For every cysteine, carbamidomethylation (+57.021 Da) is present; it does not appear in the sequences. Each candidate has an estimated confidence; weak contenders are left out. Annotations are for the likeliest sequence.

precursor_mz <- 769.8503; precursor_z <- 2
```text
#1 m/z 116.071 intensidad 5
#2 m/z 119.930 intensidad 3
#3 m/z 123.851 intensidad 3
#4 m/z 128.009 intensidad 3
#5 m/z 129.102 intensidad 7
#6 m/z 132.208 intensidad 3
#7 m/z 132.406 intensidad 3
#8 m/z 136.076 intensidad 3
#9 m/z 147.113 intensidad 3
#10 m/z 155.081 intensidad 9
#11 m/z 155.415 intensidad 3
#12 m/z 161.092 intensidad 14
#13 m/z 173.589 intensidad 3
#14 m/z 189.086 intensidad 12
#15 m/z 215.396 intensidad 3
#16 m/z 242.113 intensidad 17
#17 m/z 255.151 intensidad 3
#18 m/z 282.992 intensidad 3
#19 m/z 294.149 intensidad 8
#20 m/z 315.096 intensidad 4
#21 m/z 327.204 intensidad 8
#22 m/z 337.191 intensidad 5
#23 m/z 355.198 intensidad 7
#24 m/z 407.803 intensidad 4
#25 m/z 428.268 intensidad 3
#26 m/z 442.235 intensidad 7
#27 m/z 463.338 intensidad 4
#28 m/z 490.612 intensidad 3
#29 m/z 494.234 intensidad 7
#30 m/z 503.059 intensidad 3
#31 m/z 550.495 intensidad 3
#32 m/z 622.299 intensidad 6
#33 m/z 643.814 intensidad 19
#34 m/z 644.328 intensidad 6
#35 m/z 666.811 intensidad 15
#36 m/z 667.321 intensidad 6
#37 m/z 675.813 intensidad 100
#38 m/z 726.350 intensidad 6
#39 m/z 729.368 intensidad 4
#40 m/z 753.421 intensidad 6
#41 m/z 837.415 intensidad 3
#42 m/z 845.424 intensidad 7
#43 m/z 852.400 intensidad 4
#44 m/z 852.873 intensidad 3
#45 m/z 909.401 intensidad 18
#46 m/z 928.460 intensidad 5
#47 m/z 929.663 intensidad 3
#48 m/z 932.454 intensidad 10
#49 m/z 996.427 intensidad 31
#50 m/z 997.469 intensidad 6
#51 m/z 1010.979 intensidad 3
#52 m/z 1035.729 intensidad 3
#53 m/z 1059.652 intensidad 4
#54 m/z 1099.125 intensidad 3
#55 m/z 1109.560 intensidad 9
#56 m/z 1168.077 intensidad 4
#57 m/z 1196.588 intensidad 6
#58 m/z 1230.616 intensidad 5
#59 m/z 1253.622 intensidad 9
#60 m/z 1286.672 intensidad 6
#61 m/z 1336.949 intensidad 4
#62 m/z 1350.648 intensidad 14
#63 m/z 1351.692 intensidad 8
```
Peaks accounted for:
147.113: y1
294.149: y2
494.234: y4
909.401: y8
996.427: y9
675.813: y13++
726.350: y14++
189.086: b2
129.102: y1-H2O
643.814: y13-CH4SO++
666.811: y13-H2O++
161.092: a2
155.081: internal PG
242.113: internal PGS
355.198: internal PGSL
Assignment: STPGSLSGTEQAEM[Oxidation]K
Assignment confidence: near certain, 99%
Lower-ranked matches: none close
Calculated mass: 1537.6930 Da
Precursor mass error: -4.5 ppm
Backbone bonds with an ion: 7 of 14
Source protein: Ankyrin-1 (ANK1, P16157)
Protein positions: 1392-1406
Organism: Homo sapiens
Observed mass: 1537.686 Da
Order not shown by the fragments: P3-L6, G8-Q11, A12-E13

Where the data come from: In terms of species, the sample is from Homo sapiens. Dissociation method: HCD.